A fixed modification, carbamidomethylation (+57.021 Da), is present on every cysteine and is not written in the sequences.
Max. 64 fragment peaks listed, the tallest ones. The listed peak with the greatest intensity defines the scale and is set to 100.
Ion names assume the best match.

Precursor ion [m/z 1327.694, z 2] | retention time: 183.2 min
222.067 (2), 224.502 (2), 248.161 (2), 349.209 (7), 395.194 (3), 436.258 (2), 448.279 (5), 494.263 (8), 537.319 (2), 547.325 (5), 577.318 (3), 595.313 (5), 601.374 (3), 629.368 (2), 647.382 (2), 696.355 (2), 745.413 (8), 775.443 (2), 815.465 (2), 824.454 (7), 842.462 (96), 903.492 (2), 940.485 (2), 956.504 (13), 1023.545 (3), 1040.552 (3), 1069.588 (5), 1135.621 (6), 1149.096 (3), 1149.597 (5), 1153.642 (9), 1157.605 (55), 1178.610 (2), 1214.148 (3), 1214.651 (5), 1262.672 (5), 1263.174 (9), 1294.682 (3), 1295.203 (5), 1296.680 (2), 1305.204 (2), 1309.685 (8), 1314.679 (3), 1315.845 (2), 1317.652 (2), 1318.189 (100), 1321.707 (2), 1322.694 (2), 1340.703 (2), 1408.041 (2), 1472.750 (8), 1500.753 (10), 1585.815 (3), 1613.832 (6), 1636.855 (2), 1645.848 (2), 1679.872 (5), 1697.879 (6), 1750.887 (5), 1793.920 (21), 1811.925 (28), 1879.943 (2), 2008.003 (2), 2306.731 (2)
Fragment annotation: 248.161 = y(2) +TK; 349.209 = y(3) +T; 448.279 = y(4) +V; 577.318 = y(5) +E; 745.413 = y(7) +PA; 842.462 = y(8) +P; 956.504 = y(9) +N; 1069.588 = y(10) +L; 1314.679 = y(12) +NM; 1500.753 = y(13) +W; 1613.832 = y(14) +I; 1750.887 = y(15) +H; 1157.605 = y(20)++; 1214.148 = y(21)++ +L; 1262.672 = y(22)++ +P; 647.382 = b(6); 775.443 = b(7) +Q; 903.492 = b(8) +Q; 1040.552 = b(9) +H; 1153.642 = b(10) +I; 1697.879 = b(14); 1811.925 = b(15) +N; 824.454 = y(8)-H2O; 1296.680 = y(12)-H2O; 1149.096 = y(20)-NH3++; 629.368 = b(6)-H2O; 1135.621 = b(10)-H2O; 1321.707 = b(11)-H2O; 1322.694 = b(11)-NH3; 1679.872 = b(14)-H2O; 1793.920 = b(15)-H2O; 1318.189 = parent-H2O++; 395.194 = int. PPAE; 436.258 = int. PPIQ; 494.263 = int. PPAEV; 595.313 = int. PPAEVT; 1149.597 = y(20)-NH3++ 13C; 1214.651 = y(21)++ 13C; 1263.174 = y(22)++ 13C
Peptide: EPLPPIQQHIWNMLNPPAEVTTK at M+1 [fairly confident]
PTMs: none
Bond coverage: 17 of 22
Protein's organism: Homo sapiens
Neutral mass: 2653.373 Da (M+1 peak)

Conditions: In terms of species, the sample is from Homo sapiens. Sample details: material: cells; strain: 143B.TK- and its rho0 derivative (mixed); method: SILAC labelling, Q Exactive; silac mix: rho0 cells versus parental 143B.TK- cells. Cleaved with trypsin. The peptide ions were fragmented by HCD.